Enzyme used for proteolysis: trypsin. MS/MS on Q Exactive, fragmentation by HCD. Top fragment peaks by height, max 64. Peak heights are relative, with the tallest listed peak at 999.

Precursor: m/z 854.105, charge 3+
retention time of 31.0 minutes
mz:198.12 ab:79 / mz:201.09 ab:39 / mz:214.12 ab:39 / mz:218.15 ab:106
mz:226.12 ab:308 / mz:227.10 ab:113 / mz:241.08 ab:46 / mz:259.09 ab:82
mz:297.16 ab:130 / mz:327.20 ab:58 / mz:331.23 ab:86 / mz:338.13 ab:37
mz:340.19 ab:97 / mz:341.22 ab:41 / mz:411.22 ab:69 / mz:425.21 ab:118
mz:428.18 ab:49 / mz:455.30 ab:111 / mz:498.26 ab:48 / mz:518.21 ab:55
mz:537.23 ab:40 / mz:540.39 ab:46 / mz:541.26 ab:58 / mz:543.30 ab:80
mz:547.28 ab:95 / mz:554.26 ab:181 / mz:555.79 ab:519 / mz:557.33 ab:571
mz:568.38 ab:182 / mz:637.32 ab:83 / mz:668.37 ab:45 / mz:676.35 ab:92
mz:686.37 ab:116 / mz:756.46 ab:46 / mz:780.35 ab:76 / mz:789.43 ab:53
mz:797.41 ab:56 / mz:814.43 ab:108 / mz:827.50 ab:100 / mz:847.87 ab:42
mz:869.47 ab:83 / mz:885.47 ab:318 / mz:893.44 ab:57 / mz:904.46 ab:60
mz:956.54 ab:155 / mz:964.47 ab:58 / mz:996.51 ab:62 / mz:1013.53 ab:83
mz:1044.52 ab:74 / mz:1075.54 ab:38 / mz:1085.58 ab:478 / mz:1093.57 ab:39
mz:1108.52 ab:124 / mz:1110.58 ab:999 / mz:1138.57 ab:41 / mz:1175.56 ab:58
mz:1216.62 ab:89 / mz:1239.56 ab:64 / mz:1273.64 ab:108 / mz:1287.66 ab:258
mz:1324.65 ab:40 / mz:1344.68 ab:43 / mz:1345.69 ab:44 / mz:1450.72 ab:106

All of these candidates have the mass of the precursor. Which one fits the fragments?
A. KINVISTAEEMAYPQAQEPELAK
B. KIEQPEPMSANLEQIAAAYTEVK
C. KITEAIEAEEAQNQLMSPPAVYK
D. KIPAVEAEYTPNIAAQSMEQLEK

KINVISTAEEMAYPQAQEPELAK, labeled A.

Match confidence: 99%
Explained peaks: 198.12 = internal PQ-28; 201.09 = internal AE; 214.12 = internal NV; 218.15 = y2; 226.12 = internal PQ; 227.10 = internal EP; 241.08 = internal EE-18; 259.09 = internal EE; 297.16 = internal PQA; 327.20 = internal INV; 331.23 = y3; 340.19 = internal PEL; 411.22 = internal PELA; 425.21 = internal PQAQ; 455.30 = b4; 498.26 = y9-18^2+; 540.39 = a5; 543.30 = b10^2+; 547.28 = y10-17^2+; 554.26 = internal PQAQE; 555.79 = y10^2+; 557.33 = y5; 568.38 = b5; 637.32 = y11^2+; 686.37 = y6; 756.46 = b7; 797.41 = y7-17; 814.43 = y7; 827.50 = b8; 885.47 = y8; 956.54 = b9; 1013.53 = y9; 1085.58 = b10; 1110.58 = y10; 1216.62 = b11; 1273.64 = y11; 1287.66 = b12; 1344.68 = y12; 1345.69 = y12 iso1; 1450.72 = b13
Apparently also in the isolation window: KTVPSDQIPDGWMGM[Oxidation]DIGEETIK, charge 3, m/z 855.07; its peaks: 676.35 = y6; 789.43 = y7; 869.47 = b8; 904.46 = y8; 1108.52 = y10; 1138.57 = b11; 1239.56 = y11; 1324.65 = b12